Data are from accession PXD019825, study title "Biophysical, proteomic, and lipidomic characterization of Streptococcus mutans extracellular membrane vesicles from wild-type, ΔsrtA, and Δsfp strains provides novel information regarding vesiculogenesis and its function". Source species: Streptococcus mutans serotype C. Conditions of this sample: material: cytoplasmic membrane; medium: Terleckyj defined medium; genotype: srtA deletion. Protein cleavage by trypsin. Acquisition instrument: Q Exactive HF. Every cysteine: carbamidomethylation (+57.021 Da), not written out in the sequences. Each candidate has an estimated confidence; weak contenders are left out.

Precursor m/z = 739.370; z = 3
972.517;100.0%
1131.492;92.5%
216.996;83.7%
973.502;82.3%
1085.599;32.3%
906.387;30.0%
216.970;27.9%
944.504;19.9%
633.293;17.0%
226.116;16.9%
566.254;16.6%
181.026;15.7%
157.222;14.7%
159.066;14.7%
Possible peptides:
#1 RSLSISQAELPQTGDNNETR: tentative, 60%
#2 other: tentative, 40%
Observed mass: 2215.088 Da
Ion assignments: 633.293: y5; 906.387: y8; 1131.492: y10; 566.254: y10^2; 972.517: b9; 1085.599: b10; 226.116: PQ internal